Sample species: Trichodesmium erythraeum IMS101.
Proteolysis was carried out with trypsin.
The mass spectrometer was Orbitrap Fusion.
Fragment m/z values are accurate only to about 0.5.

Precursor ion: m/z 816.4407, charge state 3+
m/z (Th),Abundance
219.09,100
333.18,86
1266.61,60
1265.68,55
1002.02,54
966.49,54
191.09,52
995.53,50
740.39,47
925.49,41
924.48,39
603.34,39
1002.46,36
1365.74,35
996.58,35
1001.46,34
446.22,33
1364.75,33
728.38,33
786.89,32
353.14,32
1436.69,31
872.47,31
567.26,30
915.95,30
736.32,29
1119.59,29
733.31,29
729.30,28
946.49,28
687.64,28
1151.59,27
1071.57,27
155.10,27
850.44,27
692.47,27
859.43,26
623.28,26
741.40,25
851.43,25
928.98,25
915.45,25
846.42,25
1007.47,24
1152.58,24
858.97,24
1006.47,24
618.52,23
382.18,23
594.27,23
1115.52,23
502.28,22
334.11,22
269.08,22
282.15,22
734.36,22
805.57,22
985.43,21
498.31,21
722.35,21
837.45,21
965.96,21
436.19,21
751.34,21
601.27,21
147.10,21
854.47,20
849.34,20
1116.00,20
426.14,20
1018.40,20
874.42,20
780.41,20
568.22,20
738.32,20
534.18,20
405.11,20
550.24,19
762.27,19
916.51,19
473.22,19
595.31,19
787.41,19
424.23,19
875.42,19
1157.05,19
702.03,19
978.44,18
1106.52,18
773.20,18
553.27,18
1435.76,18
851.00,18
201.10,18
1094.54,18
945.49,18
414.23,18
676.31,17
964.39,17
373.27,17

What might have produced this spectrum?
  M[+15.9949]ANLATIGSHAVNGVAALHTELLK, very strong

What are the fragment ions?
* 147.10 = y1
* 373.27 = y3
* 502.28 = y4
* 603.34 = y5
* 740.39 = y6
* 924.48 = y8
* 995.53 = y9
* 1265.68 = y12
* 1364.75 = y13
* 1435.76 = y14
* 786.89 = y15 2+
* 859.43 = y17 2+
* 915.95 = y18 2+
* 966.49 = y19 2+
* 1002.02 = y20 2+
* 219.09 = b2
* 333.18 = b3
* 446.22 = b4
* 854.47 = b18 2+
* 722.35 = y6-H2O
* 601.27 = b6-NH3
* 191.09 = a2
* 1094.54 = y10 or b22 2+
* 1151.59 = y11 or b23 2+
* 741.40 = y6 13C
* 996.58 = y9 13C
* 1365.74 = y13 13C

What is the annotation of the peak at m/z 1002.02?
What appears at m/z 1002.02 is y20 2+, namely the last 20 residues (ATIGSHAVNGVAALHTELLK), charge 2+.

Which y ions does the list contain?
y1, y3, y4, y5, y6, y8, y9, y12, y13, y14, y15, y17, y18, y19 and y20.

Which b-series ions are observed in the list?
b2, b3, b4 and b18.